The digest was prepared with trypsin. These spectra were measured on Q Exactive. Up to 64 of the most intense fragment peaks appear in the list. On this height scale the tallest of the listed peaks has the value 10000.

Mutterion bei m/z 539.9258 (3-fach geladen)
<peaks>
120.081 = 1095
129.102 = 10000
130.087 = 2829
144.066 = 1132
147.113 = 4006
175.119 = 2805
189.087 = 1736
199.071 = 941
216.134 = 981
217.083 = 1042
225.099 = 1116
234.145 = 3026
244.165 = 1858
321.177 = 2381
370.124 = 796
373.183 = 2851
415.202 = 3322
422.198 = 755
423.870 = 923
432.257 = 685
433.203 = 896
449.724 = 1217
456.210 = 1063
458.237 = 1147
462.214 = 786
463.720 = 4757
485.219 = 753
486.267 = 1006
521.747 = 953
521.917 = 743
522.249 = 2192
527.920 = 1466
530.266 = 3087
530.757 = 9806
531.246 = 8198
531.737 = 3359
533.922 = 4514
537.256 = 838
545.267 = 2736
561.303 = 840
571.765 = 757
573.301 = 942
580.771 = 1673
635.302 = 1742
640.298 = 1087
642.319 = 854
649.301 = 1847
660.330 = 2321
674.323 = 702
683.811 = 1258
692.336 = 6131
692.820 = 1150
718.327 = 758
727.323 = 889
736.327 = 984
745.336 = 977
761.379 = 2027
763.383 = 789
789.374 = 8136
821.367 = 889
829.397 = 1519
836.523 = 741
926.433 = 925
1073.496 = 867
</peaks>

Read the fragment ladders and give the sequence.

Precursor (3+) at m/z 539.9258: neutral mass 1616.756 Da.

y ladder as read from the C-terminus, with water plus a proton (19.018) as the base:
y1 147.113: +128.095 = K
y2 234.145: +87.032 = S
y3 321.177: +87.032 = S
y4 458.237: +137.060 = H
y5 545.267: +87.030 = S
y6 692.336: +147.069 = F
y7 829.397: +137.061 = H
How far from the last y ion to MH+? 788.37 = residues not identified by this step

b series, read from the N-terminus, starting from a proton (1.007):
b? 373.183: +372.176 = maybe W + W
b? 486.267: +113.084 = L/I
b? 573.301: +87.034 = S
b? 660.330: +87.029 = S
b? 789.374: +129.044 = E
b? 926.433: +137.059 = H
b? 1073.496: +147.063 = F

From these steps alone: [372.176]LSSEHFSHSSK. L is written for L/I.

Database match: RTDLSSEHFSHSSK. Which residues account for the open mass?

Gap 372.176 -> RTD (372.176)
The peptide's calculated mass is 1616.754 Da.

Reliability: 99%
Identified fragments: 120.08 immonium F, 129.10 y1-H2O, 130.09 y1-NH3, 147.11 y1, 189.09 int. TD-CO, 199.07 int. TD-H2O, 216.13 y2-H2O, 217.08 int. TD, 225.10 int. SH, 234.15 y2, 321.18 y3, 373.18 b3, 415.20 y7^2+, 458.24 y4, 463.72 b8^2+, 486.27 b4, 533.92 parent-H2O^3+, 537.26 b9^2+, 545.27 y5, 571.77 b10-H2O^2+, 573.30 b5, 580.77 b10^2+, 640.30 b11-H2O^2+, 642.32 b6-H2O, 649.30 b11^2+, 660.33 b6, 674.32 y6-H2O, 683.81 b12-H2O^2+, 692.34 y6, 692.82 b12^2+, 727.32 b13-H2O^2+, 736.33 b13^2+, 761.38 a7, 789.37 b7, 829.40 y7, 926.43 b8, 1073.50 b9